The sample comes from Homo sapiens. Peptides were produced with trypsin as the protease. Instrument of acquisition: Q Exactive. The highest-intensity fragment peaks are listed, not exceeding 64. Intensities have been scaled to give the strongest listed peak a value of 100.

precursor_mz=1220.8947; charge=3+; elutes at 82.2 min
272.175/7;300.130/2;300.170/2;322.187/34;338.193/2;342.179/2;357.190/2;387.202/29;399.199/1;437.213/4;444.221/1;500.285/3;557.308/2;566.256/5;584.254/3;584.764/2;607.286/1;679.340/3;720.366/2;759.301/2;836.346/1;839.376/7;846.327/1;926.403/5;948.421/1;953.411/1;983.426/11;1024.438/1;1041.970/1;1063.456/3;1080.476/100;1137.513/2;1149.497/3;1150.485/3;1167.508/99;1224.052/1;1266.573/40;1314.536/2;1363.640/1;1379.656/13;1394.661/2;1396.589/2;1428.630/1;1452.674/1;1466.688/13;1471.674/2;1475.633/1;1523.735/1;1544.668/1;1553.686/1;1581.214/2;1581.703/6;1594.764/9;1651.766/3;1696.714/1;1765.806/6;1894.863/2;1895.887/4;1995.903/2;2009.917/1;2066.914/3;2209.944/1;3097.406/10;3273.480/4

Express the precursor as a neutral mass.
Mass (neutral) 3659.662 Da, computed as (m/z − 1.00728) × 3.

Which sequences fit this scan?
SLWIGYSFLM[Oxidation]HTAAGDEGGGQSLVSPGSC[Carbamidomethyl]LEDFR (confidence 99%)

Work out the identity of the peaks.
1080.476: y9, 1167.508: y10, 1266.573: y11, 322.187: y2, 387.202: b3, 1379.656: y12, 1466.688: y13, 983.426: y8, 3097.406: y30-CH4SO, 1594.764: b14, 272.175: int. LW-CO, 839.376: y6, 1765.806: y17, 1581.703: y30++ M+1, 926.403: y7, 566.256: y4, 437.213: y3, 1895.887: b17, 1651.766: b15, 1063.456: y9-NH3, 1149.497: y10-H2O, 584.254: y10++, 1150.485: y10-NH3, 500.285: b4, 2066.914: b20, 679.340: y5, 300.170: int. LW, 720.366: b6, 557.308: b5, 1894.863: y18, 300.130: int. GGGQ, 1581.214: y30++, 357.190: int. WIG, 1452.674: b12, 948.421: b17++, 2009.917: b19, 1523.735: b13, 1224.052: y24++